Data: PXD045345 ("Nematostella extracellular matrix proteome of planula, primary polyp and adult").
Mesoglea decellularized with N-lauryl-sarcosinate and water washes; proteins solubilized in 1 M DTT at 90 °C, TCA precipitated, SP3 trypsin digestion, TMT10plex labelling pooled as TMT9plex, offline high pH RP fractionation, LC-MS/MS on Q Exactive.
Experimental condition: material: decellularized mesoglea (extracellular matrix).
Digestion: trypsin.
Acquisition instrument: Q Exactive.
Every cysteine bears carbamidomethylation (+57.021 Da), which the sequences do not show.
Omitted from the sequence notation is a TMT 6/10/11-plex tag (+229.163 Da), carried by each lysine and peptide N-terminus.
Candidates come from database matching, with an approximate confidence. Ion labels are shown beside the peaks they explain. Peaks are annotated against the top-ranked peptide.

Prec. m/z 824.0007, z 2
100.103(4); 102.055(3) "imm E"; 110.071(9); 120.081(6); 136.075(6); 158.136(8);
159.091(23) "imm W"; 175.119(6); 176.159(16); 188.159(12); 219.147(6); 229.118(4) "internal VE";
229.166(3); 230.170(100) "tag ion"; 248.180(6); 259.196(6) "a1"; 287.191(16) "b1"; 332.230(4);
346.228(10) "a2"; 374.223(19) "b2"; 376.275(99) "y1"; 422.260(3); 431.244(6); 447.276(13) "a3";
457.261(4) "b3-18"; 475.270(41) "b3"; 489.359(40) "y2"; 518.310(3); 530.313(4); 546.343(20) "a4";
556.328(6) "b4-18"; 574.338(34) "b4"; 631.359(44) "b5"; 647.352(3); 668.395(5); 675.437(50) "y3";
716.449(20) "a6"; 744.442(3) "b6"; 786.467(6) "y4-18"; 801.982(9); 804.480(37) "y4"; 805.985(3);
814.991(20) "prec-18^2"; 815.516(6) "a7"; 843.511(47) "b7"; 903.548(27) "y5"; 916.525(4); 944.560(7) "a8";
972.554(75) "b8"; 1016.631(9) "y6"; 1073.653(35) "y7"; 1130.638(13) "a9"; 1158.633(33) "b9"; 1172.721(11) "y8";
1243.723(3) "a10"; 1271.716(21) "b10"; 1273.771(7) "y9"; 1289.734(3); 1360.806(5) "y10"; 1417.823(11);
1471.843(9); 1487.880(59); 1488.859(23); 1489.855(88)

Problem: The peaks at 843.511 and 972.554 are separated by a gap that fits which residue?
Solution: Gap 129.043: glutamate (E), residue mass 129.043.

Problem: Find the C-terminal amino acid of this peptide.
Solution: That is lysine (K).

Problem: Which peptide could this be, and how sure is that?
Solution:
  GSTVGLVEWIK: very strong

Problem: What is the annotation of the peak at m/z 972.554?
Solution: The annotation at m/z 972.554 is b8, which stands for the first 8 residues (GSTVGLVE), charge 1+.

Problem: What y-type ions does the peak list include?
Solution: y1, y2, y3, y4, y5, y6, y7, y8, y9 and y10.